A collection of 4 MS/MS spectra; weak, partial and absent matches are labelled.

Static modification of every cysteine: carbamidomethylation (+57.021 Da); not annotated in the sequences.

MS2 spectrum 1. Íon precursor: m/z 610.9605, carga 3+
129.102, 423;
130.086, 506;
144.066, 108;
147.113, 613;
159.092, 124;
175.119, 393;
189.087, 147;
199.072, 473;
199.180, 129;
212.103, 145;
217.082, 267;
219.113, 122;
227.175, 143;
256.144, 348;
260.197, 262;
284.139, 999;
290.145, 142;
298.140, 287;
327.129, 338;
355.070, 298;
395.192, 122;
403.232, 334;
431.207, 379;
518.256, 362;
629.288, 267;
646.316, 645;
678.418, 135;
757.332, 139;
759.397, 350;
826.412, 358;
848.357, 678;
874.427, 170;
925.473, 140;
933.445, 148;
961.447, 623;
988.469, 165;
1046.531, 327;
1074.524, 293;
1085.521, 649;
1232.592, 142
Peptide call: DTVPWFPNDIQDLDR, probability 99%
Labelled peaks: 175.12: y_1; 290.15: y_2; 403.23: y_3; 518.26: y_4; 646.32: y_5; 759.40: y_6; 874.43: y_7; 988.47: y_8; 1085.52: y_9; 1232.59: y_10; 217.08: b_2; 629.29: y_5-NH3; 199.07: b_2-H2O; 298.14: b_3-H2O; 395.19: b_4-H2O; 189.09: a_2; 327.13: internal-PND; 431.21: internal-PWF; 757.33: internal-PWFPND; 159.09: immonium W

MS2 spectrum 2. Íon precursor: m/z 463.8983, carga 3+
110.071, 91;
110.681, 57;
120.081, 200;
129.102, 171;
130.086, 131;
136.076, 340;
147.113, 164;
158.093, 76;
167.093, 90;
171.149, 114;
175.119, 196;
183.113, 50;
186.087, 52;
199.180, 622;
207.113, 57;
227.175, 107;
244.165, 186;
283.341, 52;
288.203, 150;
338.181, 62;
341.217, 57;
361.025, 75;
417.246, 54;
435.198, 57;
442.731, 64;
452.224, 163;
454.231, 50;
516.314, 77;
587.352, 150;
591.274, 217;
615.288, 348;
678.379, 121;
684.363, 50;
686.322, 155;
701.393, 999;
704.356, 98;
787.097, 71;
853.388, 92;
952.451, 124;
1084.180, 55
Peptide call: KEFADIAYNYR, probability 99%
Labelled peaks: 175.12: y_1; 338.18: y_2; 452.22: y_3; 615.29: y_4; 686.32: y_5; 591.27: b_5; 704.36: b_6; 158.09: y_1-NH3; 435.20: y_3-NH3; 120.08: immonium F; 136.08: immonium Y

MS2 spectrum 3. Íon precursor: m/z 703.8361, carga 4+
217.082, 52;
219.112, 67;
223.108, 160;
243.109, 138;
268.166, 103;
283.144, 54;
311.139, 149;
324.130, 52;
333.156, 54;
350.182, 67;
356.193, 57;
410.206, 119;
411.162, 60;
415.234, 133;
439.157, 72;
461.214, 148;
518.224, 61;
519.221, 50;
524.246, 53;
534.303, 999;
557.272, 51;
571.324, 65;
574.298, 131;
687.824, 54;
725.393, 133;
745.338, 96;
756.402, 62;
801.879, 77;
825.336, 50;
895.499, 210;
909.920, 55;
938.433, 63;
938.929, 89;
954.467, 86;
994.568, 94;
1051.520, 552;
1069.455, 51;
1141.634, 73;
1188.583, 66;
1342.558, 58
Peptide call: FANQILSYGSELDADHPGFTDPVYR, probability 99%
Labelled peaks: 534.30: y_4; 954.47: y_8; 1051.52: y_9; 1188.58: y_10; 687.82: y_12(2+); 745.34: y_13(2+); 801.88: y_14(2+); 909.92: y_16(2+); 938.43: y_17(2+); 219.11: b_2; 333.16: b_3; 461.21: b_4; 574.30: b_5; 557.27: b_5-NH3; 756.40: b_7-H2O; 217.08: internal-SE; 243.11: internal-NQ; 324.13: internal-ADH; 356.19: internal-NQI; 439.16: internal-DADH; 518.22: internal-PGFTD; 938.93: y_17(2+) iso1

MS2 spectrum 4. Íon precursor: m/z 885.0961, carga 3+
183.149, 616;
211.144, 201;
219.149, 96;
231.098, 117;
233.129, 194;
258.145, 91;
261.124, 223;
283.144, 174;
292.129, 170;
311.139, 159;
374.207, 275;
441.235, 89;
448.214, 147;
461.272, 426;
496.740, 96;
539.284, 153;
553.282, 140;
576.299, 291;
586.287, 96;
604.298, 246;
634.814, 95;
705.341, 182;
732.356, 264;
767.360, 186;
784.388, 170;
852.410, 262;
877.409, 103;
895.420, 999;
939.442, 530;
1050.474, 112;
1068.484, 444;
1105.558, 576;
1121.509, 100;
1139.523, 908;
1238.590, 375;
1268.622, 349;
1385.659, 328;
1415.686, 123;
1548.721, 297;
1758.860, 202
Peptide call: PYITEYQPIYFVAESFEDGKEK, probability 65%; alternatively YPITEYQPIYFVAESFEDGKEK, probability 5%
The peaks leave doubt about the order of one residue pair.
Labelled peaks (first sequence): 461.27: y_4; 576.30: y_5; 705.34: y_6; 852.41: y_7; 939.44: y_8; 1068.48: y_9; 1139.52: y_10; 1238.59: y_11; 1385.66: y_12; 1548.72: y_13; 1758.86: y_15; 261.12: b_2; 374.21: b_3; 604.30: b_5; 767.36: b_6; 895.42: b_7; 1105.56: b_9; 1268.62: b_10; 1415.69: b_11; 258.15: y_2-H2O; 1050.47: y_9-H2O; 1121.51: y_10-H2O; 586.29: b_5-H2O; 877.41: b_7-H2O; 233.13: a_2; 183.15: internal-PI-CO; 211.14: internal-PI; 231.10: internal-TE; 283.14: internal-YF-CO; 292.13: internal-YQ; 311.14: internal-YF

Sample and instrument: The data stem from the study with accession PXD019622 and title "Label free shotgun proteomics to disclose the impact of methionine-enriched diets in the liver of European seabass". Derived from Dicentrarchus labrax. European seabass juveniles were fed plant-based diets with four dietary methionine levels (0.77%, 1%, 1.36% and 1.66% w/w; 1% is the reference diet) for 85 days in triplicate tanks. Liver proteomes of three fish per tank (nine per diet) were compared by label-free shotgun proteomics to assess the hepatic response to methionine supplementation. Digestion: trypsin. Which instrument? Q Exactive.